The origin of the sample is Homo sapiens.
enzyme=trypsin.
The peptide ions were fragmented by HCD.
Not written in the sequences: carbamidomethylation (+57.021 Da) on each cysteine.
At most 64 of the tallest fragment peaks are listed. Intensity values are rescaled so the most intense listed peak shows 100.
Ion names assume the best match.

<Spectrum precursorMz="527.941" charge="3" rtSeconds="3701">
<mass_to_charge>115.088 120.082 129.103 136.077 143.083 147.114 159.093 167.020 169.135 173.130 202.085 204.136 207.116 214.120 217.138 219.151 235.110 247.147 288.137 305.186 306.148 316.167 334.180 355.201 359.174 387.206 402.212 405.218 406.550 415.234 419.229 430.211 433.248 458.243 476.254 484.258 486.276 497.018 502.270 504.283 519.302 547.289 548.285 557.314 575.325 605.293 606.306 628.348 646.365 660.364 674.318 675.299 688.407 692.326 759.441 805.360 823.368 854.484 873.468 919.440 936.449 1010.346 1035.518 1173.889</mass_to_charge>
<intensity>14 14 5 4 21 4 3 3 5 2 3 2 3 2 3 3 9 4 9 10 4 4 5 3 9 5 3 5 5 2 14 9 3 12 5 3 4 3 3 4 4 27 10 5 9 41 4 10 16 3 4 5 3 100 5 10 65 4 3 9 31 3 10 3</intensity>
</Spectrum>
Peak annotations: y1 = 147.114; y3 = 305.186; y4 = 419.229; y6 = 605.293; y7 = 692.326; y8 = 823.368; y9 = 936.449; y10 = 1035.518; b2 = 143.083; b3 = 214.120; b6 = 547.289; b7 = 646.365; b8 = 759.441; y1-18 = 129.103; y7-18 = 674.318; y7-17 = 675.299; y8-18 = 805.360; y9-17 = 919.440; b5-18 = 430.211; b7-18 = 628.348; a2 = 115.088; internal NS = 202.085; internal SF-28 = 207.116; internal FV-28 = 219.151; internal SF = 235.110; internal FV = 247.147; internal ASF-18 = 288.137; internal ASF = 306.148; internal SFV-18 = 316.167; internal SFV = 334.180; internal ASFV = 405.218; internal SFVV = 433.248; immonium F = 120.082
Putative peptide: AAASFVVLMSGENSAK
Est. probability: 99%
Modified residues: none | Molecular formula: C68H112N18O23S | Monoisotopic mass: 1580.7868 Da | Protein match: Aminopeptidase O (AOPEP, Q8N6M6) | Taxon: Homo sapiens | Measured neutral mass: 1580.801 Da | Residues whose order the peaks leave open: S4-V6, G11-E12, S14-A15